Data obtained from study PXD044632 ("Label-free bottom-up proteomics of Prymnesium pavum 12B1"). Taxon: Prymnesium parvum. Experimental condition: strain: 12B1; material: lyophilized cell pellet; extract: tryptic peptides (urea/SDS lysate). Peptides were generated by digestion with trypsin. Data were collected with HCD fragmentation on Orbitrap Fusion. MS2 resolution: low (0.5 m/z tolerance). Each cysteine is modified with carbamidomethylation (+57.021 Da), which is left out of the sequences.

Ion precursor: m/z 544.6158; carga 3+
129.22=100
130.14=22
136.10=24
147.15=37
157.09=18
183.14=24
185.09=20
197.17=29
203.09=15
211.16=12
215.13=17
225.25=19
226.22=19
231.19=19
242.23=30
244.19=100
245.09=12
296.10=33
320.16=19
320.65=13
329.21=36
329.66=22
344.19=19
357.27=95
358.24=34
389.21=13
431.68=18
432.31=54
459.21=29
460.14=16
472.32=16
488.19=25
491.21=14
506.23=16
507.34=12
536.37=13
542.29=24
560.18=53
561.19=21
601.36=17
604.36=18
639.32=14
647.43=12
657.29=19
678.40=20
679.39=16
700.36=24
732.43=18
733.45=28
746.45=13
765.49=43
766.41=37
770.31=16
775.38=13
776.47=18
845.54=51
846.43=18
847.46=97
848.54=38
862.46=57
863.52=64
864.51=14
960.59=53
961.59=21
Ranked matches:
- TGHYTPIPSGYTPLK (confidence 99%)
Mods: none
Chemical formula: C76H114N18O22
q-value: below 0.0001
Taxon: Prymnesium parvum
Labelled peaks:
immonium Y 136.10
y1 147.15
y2-H2O 242.23
b3 296.10
b6^2 329.21
y3 357.27
y3+i 358.24
y8^2 431.68
b4 459.21
y9^2 488.19
b10^2 506.23
b5-H2O 542.29
b5 560.18
b5+i 561.19
y5-NH3 604.36
b6-H2O 639.32
b6 657.29
y6 678.40
y7 765.49
b7 770.31
y8 862.46